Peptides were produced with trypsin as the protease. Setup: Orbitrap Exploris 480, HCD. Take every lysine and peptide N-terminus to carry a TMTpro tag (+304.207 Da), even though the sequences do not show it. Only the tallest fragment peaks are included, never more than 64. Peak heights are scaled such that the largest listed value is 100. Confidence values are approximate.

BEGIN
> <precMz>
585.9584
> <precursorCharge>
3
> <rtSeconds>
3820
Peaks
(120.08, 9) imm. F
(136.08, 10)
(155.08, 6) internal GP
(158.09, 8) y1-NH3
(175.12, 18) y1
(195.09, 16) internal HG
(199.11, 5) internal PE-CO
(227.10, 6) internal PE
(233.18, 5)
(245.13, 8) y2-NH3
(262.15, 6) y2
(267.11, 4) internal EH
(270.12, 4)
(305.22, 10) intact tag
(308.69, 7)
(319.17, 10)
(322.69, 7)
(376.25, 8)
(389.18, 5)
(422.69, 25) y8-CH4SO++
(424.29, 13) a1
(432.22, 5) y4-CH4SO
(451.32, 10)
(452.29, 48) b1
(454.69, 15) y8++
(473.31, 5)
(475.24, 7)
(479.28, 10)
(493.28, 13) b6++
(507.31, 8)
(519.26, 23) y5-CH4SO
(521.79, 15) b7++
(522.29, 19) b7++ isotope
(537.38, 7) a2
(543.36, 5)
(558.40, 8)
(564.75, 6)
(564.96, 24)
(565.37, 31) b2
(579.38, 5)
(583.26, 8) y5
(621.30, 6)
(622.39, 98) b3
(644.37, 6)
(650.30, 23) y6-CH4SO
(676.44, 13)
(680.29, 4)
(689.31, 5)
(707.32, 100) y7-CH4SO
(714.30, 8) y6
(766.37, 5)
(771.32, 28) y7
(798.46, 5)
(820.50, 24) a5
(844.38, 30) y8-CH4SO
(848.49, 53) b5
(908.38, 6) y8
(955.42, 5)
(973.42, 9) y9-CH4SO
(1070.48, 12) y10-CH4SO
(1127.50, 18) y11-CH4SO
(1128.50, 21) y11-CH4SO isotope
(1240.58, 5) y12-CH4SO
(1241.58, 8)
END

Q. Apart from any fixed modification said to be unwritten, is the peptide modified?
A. Yes: oxidation on M11.

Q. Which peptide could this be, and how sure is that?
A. FLGPEHGMSSM[Oxidation]SR
Confidence: 95%
Other candidates: FLGPEHGM[Oxidation]SSMSR, probability 5%
The fragments leave the site open.